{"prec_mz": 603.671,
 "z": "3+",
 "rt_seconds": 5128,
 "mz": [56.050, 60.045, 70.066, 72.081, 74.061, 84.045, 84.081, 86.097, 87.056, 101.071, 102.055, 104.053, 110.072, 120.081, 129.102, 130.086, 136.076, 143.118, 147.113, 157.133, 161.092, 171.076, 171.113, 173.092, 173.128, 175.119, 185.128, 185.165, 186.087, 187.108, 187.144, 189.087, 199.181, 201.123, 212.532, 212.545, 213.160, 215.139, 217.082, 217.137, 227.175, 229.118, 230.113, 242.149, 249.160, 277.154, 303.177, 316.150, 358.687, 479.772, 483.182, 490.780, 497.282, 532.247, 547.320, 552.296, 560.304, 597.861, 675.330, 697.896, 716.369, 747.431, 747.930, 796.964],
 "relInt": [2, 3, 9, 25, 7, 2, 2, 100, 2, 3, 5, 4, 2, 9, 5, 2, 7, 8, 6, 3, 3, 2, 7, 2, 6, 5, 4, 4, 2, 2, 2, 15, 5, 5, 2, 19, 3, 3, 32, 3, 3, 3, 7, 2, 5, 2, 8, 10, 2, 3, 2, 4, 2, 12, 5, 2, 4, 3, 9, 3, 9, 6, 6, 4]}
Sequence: SEVVGRPLAALLANDGAR
Probability: 0.90
Other contenders: none found
Mods: none
Elemental formula: C77H133N25O25
Monoisotopic mass: 1807.9904 Da
Matched intensity: 65%
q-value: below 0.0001
Protein match: Methylenetetrahydrofolate dehydrogenase (NAD ) (CNAG_06645, J9VW74)
Protein's organism: Cryptococcus neoformans
Order not fixed by the main ion series: S1-E2, G5-A10, L12-A13, N14-D15, G16-A17
Peak labels: 175.119 y_1; 303.177 y_3; 532.247 y_5; 716.369 y_7; 358.687 y_7++; 697.896 y_14++; 747.431 y_15++; 796.964 y_16++; 217.082 b_2; 316.150 b_3; 490.780 b_10++; 547.320 b_11++; 60.045 a_1; 189.087 a_2; 157.133 int LA-CO; 185.128 int LA; 186.087 int AN; 199.181 int LL-CO; 201.123 int EV-CO; 227.175 int LL; 229.118 int EV; 70.066 immonium P; 72.081 immonium V; 84.045 immonium E-H2O; 86.097 immonium L/I; 87.056 immonium N; 102.055 immonium E; 747.930 y_15++ 13C

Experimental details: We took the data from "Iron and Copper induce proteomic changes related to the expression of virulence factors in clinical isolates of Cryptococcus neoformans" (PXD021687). Derived from Cryptococcus neoformans VNI. Cells were broken by bead beating in lysis buffer and the cytoplasmic extract was cleaned on a concentrator gel. Proteins were reduced, alkylated and digested in-gel with trypsin. Label-free nanoLC-MS/MS was run on an EASY-nLC1000 with a Q Exactive HF. Conditions of this sample: strain: clinical isolate 2807 (VNI); material: cytoplasmic protein extract of yeast cells; medium: minimal medium. For digestion, trypsin was used. Instrument = Q Exactive HF.